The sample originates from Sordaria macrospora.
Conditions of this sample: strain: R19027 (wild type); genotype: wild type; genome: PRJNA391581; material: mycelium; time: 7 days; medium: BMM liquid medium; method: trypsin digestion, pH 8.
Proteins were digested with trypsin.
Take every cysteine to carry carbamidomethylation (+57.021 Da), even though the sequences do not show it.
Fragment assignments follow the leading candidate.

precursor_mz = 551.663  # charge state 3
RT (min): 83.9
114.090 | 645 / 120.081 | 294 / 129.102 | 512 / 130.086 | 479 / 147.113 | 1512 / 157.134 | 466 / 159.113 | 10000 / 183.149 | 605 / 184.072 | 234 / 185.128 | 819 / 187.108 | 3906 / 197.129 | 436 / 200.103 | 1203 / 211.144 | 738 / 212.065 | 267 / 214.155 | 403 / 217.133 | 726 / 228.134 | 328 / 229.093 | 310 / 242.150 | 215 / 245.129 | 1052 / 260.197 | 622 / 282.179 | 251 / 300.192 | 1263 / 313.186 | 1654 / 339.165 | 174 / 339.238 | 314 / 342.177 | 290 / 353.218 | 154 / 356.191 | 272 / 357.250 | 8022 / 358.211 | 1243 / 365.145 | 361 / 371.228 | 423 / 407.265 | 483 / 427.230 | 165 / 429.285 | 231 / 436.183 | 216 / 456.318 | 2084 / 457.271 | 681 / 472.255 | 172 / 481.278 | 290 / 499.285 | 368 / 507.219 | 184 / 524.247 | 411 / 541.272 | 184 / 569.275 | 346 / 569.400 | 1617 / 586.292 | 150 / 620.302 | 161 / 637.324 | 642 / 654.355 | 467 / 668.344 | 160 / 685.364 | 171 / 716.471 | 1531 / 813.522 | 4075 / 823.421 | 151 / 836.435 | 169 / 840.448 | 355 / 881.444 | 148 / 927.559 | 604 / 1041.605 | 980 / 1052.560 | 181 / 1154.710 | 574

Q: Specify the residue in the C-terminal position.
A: K (lysine).

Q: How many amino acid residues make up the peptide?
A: Peptide length = 15 residues.

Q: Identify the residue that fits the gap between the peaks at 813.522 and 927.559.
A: Observed 114.037, residue mass 114.043, matched to asparagine (N).

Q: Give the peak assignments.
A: 147.113: y1 +K | 260.197: y2 +L | 357.250: y3 +P | 456.318: y4 +V | 569.400: y5 +I | 716.471: y6 +F | 813.522: y7 +P | 407.265: y7(2+) | 927.559: y8 +N | 1041.605: y9 +N | 187.108: b2 +SV | 300.192: b3 +L | 371.228: b4 +A | 499.285: b5 +Q | 840.448: b8 +INN | 129.102: y1-H2O | 130.086: y1-NH3 | 339.238: y3-H2O | 282.179: b3-H2O | 353.218: b4-H2O | 481.278: b5-H2O | 159.113: a2 | 157.134: internal LA-CO | 183.149: internal PL-CO | 185.128: internal LA | 197.129: internal VP | 200.103: internal AQ | 211.144: internal PL | 214.155: internal QI-CO | 217.133: internal PF-CO | 228.134: internal IN | 229.093: internal NN | 242.150: internal QI | 245.129: internal PF | 313.186: internal LAQ | 342.177: internal INN | 356.191: internal QIN | 358.211: internal PFI | 427.230: internal AQIN | 472.255: internal NPFI | 120.081: imm(F)

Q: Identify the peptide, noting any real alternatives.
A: SVLAQINNPFIVPLK - firm

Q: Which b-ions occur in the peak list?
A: b2, b3, b4, b5 and b8.

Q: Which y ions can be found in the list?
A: y1, y2, y3, y4, y5, y6, y7, y8 and y9.

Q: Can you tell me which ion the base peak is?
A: m/z 159.113 is identified as a2, representing the first 2 residues (SV), charge 1+, minus CO.